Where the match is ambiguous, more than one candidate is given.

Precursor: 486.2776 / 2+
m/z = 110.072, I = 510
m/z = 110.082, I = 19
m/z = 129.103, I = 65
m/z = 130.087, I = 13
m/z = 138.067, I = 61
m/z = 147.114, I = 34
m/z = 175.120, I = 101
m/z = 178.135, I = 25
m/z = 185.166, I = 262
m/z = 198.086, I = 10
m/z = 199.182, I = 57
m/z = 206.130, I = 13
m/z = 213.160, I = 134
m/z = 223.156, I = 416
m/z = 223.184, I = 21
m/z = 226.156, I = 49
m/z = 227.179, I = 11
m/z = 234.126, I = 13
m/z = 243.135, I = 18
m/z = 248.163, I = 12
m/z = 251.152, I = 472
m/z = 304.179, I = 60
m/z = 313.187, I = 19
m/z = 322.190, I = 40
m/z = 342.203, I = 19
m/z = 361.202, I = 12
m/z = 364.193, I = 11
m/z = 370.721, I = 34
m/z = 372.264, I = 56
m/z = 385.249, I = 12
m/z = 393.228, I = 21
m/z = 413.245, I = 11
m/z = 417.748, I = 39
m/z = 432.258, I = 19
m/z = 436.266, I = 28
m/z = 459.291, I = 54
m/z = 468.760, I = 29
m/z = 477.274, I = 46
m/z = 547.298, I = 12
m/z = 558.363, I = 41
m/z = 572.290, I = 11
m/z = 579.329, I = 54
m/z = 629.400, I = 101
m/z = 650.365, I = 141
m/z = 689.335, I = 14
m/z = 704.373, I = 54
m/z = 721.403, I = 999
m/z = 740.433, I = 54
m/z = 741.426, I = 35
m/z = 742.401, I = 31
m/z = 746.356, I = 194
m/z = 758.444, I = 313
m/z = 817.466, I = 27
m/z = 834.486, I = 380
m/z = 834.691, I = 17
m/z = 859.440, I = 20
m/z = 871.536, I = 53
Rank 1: HLAAFKER
Assignment confidence: 0.99
Alternative assignments: none found
Calculated mass: 970.5348 Da
Precursor mass error: +6.0 ppm
Matched intensity: 63%
Backbone bonds with an ion: 6 of 7
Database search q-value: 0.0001
Peak assignments: 110.072 imm H | 175.120 y1+ | 223.156 a2+ | 251.152 b2+ | 304.179 b3-H2O+ | 322.190 b3+ | 361.202 y6++ | 393.228 b4+ | 417.748 y7++ | 432.258 y3+ | 477.274 precursor-H2O++ | 579.329 y4+ | 650.365 y5+ | 704.373 y6-NH3+ | 721.403 y6+ | 817.466 y7-NH3+ | 834.486 y7+

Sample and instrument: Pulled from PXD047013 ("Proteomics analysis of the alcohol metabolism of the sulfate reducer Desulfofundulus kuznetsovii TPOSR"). Source species: Desulfofundulus sp. TPOSR. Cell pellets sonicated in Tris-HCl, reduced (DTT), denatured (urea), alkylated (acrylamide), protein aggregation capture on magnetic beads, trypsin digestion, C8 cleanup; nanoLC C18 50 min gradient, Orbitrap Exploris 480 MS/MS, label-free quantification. The peptides come from proteins digested with trypsin. Precursors were fragmented using HCD; instrument: Orbitrap Exploris 480.